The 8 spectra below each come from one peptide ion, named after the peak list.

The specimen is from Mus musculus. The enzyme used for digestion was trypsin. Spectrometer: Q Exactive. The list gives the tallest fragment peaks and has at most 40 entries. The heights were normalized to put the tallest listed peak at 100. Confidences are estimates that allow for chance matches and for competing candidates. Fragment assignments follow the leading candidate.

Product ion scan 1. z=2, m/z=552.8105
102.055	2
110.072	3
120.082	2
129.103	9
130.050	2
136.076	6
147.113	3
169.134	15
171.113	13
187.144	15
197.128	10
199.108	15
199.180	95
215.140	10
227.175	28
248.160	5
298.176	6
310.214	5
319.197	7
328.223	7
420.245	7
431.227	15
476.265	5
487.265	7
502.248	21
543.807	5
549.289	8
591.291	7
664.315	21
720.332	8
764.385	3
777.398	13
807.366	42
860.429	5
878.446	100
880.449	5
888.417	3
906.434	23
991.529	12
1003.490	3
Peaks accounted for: y1 (147.113), y2 (248.160), y3 (319.197), y4 (420.245), y5 (549.289), y6 (664.315), y7 (777.398), y8 (878.446), y9 (991.529), b2 (227.175), b3 (328.223), y1-H2O (129.103), y8-H2O (860.429), y9-H2O(2+) (487.265), b3-H2O (310.214), a2 (199.180), prec-H2O(2+) (543.807), internal IT-CO (187.144), internal IT-H2O (197.128), internal IT (215.140), imm(E) (102.055)
Proposed peptides:
- IITLDETATK | near certain, 99%
Precursor error: -0.9 ppm
Backbone bonds with an ion: 9 of 9
Protein: Spectrin alpha chain, erythrocytic 1 (Spta1, P08032)
Protein's organism: Mus musculus
Measured neutral mass: 1103.606 Da

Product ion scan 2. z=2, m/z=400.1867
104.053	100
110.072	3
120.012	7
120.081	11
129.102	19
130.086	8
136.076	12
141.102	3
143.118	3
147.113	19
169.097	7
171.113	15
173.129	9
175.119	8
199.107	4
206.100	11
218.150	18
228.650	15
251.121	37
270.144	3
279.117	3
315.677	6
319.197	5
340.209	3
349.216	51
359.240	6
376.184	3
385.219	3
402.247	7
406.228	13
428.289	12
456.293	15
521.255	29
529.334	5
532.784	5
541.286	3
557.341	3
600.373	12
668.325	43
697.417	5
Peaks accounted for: y1 (147.113), y2 (218.150), y3 (319.197), y4 (406.228), y5 (521.255), y6 (668.325), b2 (279.117), y1-H2O (129.102), y1-NH3 (130.086), a2 (251.121), imm(M) (104.053), imm(F) (120.081)
Proposed peptides:
- MFDSTAK | near certain, 99%
Precursor error: +0.8 ppm
Backbone bonds with an ion: 6 of 6
Protein: A-kinase anchor protein SPHKAP (Sphkap, Q6NSW3)
Protein's organism: Mus musculus
Measured neutral mass: 798.359 Da

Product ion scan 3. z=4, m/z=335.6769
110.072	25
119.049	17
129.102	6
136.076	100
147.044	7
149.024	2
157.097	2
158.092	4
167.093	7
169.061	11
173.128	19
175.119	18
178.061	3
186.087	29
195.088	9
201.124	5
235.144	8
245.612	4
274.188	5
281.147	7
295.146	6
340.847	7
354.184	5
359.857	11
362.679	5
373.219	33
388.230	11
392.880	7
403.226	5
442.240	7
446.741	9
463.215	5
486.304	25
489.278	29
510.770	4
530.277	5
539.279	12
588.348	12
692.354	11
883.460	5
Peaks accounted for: y1 (175.119), y2 (274.188), y3 (388.230), y4 (489.278), y5 (588.348), y8(2+) (442.240), y9(2+) (510.770), y9(3+) (340.847), y10(2+) (539.279), y10(3+) (359.857), y11(3+) (392.880), y1-NH3 (158.092), y10-H2O(2+) (530.277), a2 (235.144), internal VG-CO (129.102), internal VG (157.097), internal GH-CO (167.093), internal VT-CO (173.128), internal GH (195.088), internal VT (201.124), imm(H) (110.072), imm(Y) (136.076)
Proposed peptides:
- YVGHSAHVTNVR | near certain, 99%
Precursor error: -0.6 ppm
Backbone bonds with an ion: 9 of 11
Protein: Echinoderm microtubule-associated protein-like 6 (Eml6, Q5SQM0)
Protein's organism: Mus musculus
Measured neutral mass: 1338.678 Da

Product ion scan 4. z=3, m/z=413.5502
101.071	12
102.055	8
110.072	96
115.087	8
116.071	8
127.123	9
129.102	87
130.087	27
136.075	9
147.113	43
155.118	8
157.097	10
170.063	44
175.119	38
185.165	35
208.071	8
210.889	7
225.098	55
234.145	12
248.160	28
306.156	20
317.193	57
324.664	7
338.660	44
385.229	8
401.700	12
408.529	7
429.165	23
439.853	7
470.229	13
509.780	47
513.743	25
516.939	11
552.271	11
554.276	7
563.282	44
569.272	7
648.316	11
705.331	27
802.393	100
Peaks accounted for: y1 (147.113), y2 (234.145), y6 (648.316), y6(2+) (324.664), y7 (705.331), y8 (802.393), y8(2+) (401.700), y9(2+) (470.229), y10(2+) (513.743), y11(2+) (563.282), y1-H2O (129.102), y1-NH3 (130.087), y11-H2O(2+) (554.276), a2 (185.165), internal SH (225.098), imm(E) (102.055), imm(H) (110.072)
Proposed peptides:
- IVSHPGPTSESK | near certain, 99%
Precursor error: -1.2 ppm
Backbone bonds with an ion: 8 of 11
Protein: Protein piccolo (Pclo, Q9QYX7)
Protein's organism: Mus musculus
Measured neutral mass: 1237.629 Da

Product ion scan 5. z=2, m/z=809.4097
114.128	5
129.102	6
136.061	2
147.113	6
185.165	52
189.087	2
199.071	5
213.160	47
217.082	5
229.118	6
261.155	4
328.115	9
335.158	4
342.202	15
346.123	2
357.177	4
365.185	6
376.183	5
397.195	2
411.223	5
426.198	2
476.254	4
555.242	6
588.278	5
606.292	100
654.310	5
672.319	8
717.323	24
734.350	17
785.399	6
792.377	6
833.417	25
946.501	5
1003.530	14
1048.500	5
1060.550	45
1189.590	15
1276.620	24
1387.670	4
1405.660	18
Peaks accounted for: y1 (147.113), y3 (365.185), y6 (606.292), y7 (734.350), y8 (833.417), y9 (946.501), y10 (1003.530), y11 (1060.550), y12 (1189.590), y13 (1276.620), y14 (1405.660), b2 (213.160), b3 (342.202), b7 (672.319), b8 (785.399), y1-H2O (129.102), y6-H2O (588.278), y7-NH3 (717.323), b4-H2O (411.223), b7-H2O (654.310), a2 (185.165), internal ES-CO (189.087), internal ES-H2O (199.071), internal ES (217.082), internal VE (229.118), internal ESE-H2O (328.115), internal ESE (346.123), internal EGGL (357.177)
Proposed peptides:
- LVESEGGLVQPGSSMK | near certain, 99%
Precursor error: -1.9 ppm
Backbone bonds with an ion: 11 of 15
Protein: Immunoglobulin heavy variable 5-16 (Ighv5-16, A0A0B4J1P4)
Protein's organism: Mus musculus
Measured neutral mass: 1616.805 Da

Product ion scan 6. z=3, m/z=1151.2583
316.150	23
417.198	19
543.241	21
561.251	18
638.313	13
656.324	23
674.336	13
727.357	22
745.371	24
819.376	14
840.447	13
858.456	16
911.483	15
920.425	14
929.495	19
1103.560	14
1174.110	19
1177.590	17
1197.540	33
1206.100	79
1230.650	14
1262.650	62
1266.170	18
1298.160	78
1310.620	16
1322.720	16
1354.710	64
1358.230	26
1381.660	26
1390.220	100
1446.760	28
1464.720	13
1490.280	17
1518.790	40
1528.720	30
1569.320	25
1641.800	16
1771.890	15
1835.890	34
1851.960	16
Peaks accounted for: y8 (819.376), y9 (920.425), y11 (1197.540), y12 (1310.620), y13 (1381.660), y14 (1528.720), y15 (1641.800), y17 (1835.890), y21(2+) (1103.560), b3 (316.150), b4 (417.198), b6 (561.251), b7 (674.336), b8 (745.371), b9 (858.456), b10 (929.495), y14-CH4SO (1464.720), y17-CH4SO (1771.890), b6-H2O (543.241), b7-H2O (656.324), b8-H2O (727.357), b9-H2O (840.447), b10-H2O (911.483)
Proposed peptides:
- TDVTGSIALAIGFSVAIGHLFAINYTGASM[+15.9949]NPAR | very likely, 90%
Precursor error: -2.2 ppm
Backbone bonds with an ion: 16 of 33
Measured neutral mass: 3450.753 Da

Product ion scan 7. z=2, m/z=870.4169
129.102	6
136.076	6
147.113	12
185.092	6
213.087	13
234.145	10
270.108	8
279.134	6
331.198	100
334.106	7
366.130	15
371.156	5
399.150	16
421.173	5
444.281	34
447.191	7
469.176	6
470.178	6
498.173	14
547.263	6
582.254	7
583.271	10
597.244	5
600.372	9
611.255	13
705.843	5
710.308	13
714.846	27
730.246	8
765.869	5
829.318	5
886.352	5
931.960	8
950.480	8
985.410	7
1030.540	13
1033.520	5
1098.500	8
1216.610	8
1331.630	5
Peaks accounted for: y1 (147.113), y2 (234.145), y3 (331.198), y4 (444.281), y6 (600.372), y10 (1030.540), y12 (1216.610), y13 (1331.630), y14(2+) (714.846), b7 (710.308), y1-H2O (129.102), y14-H2O(2+) (705.843), internal PS (185.092), internal PD (213.087), internal PDG (270.108), internal TPDG (371.156), internal PDGE (399.150)
Proposed peptides:
- [-17.0265]-QVTPDGESDEVGVIPSK | near certain, 98%
Precursor error: -4.0 ppm
Backbone bonds with an ion: 9 of 16
Protein: Disks large homolog 1 (Dlg1, Q811D0)
Protein's organism: Mus musculus
Measured neutral mass: 1738.819 Da

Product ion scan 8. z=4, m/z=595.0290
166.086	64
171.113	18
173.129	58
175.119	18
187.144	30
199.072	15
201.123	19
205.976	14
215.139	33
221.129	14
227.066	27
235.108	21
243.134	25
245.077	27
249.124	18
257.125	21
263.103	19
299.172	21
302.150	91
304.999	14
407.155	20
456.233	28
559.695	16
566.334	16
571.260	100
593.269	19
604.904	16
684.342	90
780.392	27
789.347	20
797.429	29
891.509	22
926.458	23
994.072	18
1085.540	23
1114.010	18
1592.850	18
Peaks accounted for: y1 (175.119), y4 (456.233), y5 (571.260), y6 (684.342), y7 (797.429), b2 (245.077), b7 (789.347), b2-H2O (227.066)
Proposed peptides:
- EDPTFQALEDFGTELIDSGHR | very likely, 90%
Precursor error: -0.0 ppm
Backbone bonds with an ion: 7 of 20
Protein: Spectrin alpha chain, erythrocytic 1 (Spta1, P08032)
Protein's organism: Mus musculus
Measured neutral mass: 2376.087 Da